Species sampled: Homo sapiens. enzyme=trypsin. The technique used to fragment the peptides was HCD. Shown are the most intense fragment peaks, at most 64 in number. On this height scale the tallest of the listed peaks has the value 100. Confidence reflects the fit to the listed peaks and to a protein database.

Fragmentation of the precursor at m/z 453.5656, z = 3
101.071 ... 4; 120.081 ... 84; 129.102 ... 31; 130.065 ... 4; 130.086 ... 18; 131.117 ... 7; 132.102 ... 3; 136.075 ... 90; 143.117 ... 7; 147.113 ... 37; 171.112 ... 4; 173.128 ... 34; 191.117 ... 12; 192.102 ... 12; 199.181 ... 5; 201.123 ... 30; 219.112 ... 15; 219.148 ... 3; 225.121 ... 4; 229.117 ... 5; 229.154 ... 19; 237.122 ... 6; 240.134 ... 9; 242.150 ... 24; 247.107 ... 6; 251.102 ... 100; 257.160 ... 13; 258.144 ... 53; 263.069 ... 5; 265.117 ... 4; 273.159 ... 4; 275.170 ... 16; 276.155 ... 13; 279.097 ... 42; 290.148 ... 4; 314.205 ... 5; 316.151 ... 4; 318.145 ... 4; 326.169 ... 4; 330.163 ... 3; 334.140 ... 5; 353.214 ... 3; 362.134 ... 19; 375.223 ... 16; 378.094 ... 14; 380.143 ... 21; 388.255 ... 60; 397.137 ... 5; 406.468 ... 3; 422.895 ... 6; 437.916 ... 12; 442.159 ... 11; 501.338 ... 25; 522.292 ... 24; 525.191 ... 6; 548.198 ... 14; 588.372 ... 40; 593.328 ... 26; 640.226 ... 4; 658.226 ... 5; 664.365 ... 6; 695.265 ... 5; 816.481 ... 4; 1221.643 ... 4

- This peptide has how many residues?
  It has 11 residues.

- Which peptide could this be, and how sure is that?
  DYYTDLSILQK (near certain)

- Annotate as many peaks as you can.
  a(2) (251.102); immonium Y (136.075); y(3) (388.255); y(2)-NH3 (258.144); b(2) (279.097); y(5) (588.372); y(1) (147.113); LS-CO internal (173.128); y(1)-H2O (129.102); LS internal (201.123); y(4) (501.338); LQ internal (242.150); YTD internal (380.143); YTD-H2O internal (362.134); y(1)-NH3 (130.086); y(2) (275.170); y(2)-H2O (257.160); b(3) (442.159); YT-CO internal (237.122); b(4)-H2O (525.191); YT-H2O internal (247.107); DL internal (229.117); LSI internal (314.205); DLS internal (316.151); y(7) (816.481); b(5)-H2O (640.226); YT internal (265.117); immonium Q (101.071); TDL internal (330.163)